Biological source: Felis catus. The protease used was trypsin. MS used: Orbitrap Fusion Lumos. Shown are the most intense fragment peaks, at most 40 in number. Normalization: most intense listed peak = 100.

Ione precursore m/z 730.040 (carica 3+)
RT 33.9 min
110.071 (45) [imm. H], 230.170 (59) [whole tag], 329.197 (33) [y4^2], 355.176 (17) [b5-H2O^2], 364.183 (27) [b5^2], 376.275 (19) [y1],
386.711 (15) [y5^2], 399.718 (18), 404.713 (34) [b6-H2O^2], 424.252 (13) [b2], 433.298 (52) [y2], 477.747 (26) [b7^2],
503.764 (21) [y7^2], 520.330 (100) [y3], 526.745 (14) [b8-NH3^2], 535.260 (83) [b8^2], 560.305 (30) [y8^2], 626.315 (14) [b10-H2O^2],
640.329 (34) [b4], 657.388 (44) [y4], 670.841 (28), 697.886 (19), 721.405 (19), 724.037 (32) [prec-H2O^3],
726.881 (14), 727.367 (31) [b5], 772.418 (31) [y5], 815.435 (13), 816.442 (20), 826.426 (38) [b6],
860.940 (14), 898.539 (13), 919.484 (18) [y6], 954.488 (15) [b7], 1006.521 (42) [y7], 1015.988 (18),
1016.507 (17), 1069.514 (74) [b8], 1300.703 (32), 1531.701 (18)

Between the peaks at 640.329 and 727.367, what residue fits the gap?
It works out to 87.038, which fits serine (S) (residue mass 87.032).

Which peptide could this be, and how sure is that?
[TMT6plex]-GHTDSVQDISFDHSGK[TMT6plex] - 99%

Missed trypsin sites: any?
No site was missed.